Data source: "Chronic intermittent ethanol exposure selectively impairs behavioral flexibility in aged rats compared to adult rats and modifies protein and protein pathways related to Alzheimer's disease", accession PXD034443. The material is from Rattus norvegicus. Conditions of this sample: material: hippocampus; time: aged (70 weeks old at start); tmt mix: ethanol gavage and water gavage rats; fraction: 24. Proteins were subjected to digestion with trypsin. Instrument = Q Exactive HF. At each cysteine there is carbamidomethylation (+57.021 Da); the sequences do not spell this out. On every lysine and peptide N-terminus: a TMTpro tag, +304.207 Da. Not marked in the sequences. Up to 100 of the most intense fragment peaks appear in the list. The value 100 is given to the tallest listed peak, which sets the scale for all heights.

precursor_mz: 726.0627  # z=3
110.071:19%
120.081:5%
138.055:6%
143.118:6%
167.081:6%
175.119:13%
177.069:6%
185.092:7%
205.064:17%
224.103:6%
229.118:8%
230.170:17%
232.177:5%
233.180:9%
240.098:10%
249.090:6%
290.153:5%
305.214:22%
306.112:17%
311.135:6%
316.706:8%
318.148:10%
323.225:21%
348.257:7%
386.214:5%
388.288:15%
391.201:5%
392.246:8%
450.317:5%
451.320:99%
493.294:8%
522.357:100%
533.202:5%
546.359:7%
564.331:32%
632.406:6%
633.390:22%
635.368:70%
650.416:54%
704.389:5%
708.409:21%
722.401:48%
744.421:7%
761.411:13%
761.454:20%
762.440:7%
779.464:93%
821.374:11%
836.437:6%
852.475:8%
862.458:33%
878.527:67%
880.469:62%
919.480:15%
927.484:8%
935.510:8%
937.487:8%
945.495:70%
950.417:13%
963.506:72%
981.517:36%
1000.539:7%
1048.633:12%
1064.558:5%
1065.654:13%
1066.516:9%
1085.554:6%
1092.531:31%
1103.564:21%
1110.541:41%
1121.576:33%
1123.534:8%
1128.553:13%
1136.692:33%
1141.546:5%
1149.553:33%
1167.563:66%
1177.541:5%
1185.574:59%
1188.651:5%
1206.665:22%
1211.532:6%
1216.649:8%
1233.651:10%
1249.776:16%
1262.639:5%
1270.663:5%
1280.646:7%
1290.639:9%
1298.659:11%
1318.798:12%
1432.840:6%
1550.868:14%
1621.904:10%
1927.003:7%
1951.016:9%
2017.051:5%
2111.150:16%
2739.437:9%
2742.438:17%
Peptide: STAASGTTM[+15.9949]GLVEQAK
Reliability: almost certain
PTMs: oxidation on M9 | Elemental formula: C79[13C]14H160N20[15N]4O32S | Precursor error: -1.8 ppm | Explained intensity: 62% | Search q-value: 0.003 | Protein: Calcium/calmodulin-dependent protein kinase type II subunit beta (Camk2b, P08413) | Location: 327-342 | Neutral mass: 2175.166 Da
Matched peaks:
int. M[+15.9949]G-CO: 177.069
int. M[+15.9949]G: 205.064
int. VE: 229.118
int. TM[+15.9949]: 249.090
tag ion: 305.214
int. TM[+15.9949]G: 306.112
int. M[+15.9949]GL: 318.148
b1+: 392.246
y1+: 451.320
b2+: 493.294
y2+: 522.357
b3+: 564.331
y3-H2O+: 632.406
y3-NH3+: 633.390
b4+: 635.368
y3+: 650.416
b5-H2O+: 704.389
b5+: 722.401
b6-H2O+: 761.411
y4-H2O+: 761.454
y4+: 779.464
a7+: 852.475
b7-H2O+: 862.458
y5+: 878.527
b7+: 880.469
b8-H2O+: 963.506
b8+: 981.517
y7+: 1048.633
b9-CH4SO+: 1064.558
b9-H2O+: 1110.541
b10-CH4SO+: 1121.576
b9+: 1128.553
b10-H2O+: 1167.563
b10+: 1185.574
a11+: 1270.663
b11-H2O+: 1280.646
b11+: 1298.659